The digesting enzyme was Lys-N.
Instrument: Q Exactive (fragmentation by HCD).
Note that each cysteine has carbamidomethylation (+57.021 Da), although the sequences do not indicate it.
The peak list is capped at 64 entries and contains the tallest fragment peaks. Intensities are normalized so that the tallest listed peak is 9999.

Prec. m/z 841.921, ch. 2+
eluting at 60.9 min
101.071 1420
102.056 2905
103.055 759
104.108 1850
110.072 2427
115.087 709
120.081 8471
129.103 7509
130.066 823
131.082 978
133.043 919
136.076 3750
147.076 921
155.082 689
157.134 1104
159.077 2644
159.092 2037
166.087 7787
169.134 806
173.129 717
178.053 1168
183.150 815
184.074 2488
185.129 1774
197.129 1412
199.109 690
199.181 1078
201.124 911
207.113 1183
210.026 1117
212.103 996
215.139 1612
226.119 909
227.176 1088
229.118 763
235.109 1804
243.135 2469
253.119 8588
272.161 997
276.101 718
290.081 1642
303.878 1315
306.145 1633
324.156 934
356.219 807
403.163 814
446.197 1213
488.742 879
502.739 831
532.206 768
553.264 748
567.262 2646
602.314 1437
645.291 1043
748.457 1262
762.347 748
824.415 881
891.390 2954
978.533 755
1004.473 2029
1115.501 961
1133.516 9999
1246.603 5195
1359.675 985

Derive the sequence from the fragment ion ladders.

Neutral precursor mass: 1681.827 Da, from m/z 841.921 at charge 2+.

y ladder from the C-terminus, baseline water + proton = 19.018:
y1 166.087: +147.069 = F
y2 253.119: +87.032 = S
y3 324.156: +71.037 = A
Whole peptide (MH+) minus the last y ion: 1358.68 = residues not identified by this step

b series, N-terminal end first, starting from the mass of a proton (1.007):
b ion 602.314: +601.307 = residues not identified by this step
b ion 762.347: +160.033 = C(+57.02)
b ion 891.390: +129.043 = E
b ion 1004.473: +113.083 = L/I
b ion 1133.516: +129.043 = E
b ion 1246.603: +113.087 = L/I
b ion 1359.675: +113.072 = L/I
Last b ion to whole peptide (MH+, less water): 305.15 = residues not identified by this step

So far the sequence reads <601.307>CELELLASF, with masses in place of the unread parts. I and L are not distinguished.

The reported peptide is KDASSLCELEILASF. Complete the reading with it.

- KDASSL: calculated 601.307, observed 601.307
Peptide mass: 1681.823 Da (calculated).

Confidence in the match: confident, 99%
Fragment ions:
m/z 1133.516: b10
m/z 253.119: y2
m/z 120.081: immonium F
m/z 166.087: y1
m/z 1246.603: b11
m/z 891.390: b8
m/z 102.056: immonium E
m/z 567.262: b10++
m/z 159.077: internal AS
m/z 243.135: internal EL
m/z 1004.473: b9
m/z 235.109: y2-H2O
m/z 185.129: internal LA
m/z 290.081: internal CE
m/z 306.145: y3-H2O
m/z 215.139: internal EL-CO
m/z 602.314: b6
m/z 446.197: b8++
m/z 157.134: internal LA-CO
m/z 227.176: internal IL
m/z 199.181: internal IL-CO
m/z 272.161: internal LAS
m/z 1359.675: b12
m/z 131.082: internal AS-CO
m/z 1115.501: b10-H2O
m/z 324.156: y3
m/z 133.043: immonium C(cam)
m/z 201.124: internal SL
m/z 226.119: b2-H2O
m/z 502.739: b9++
m/z 403.163: internal LCE
m/z 356.219: internal LEI
m/z 532.206: internal CELE
m/z 762.347: b7
m/z 173.129: internal SL-CO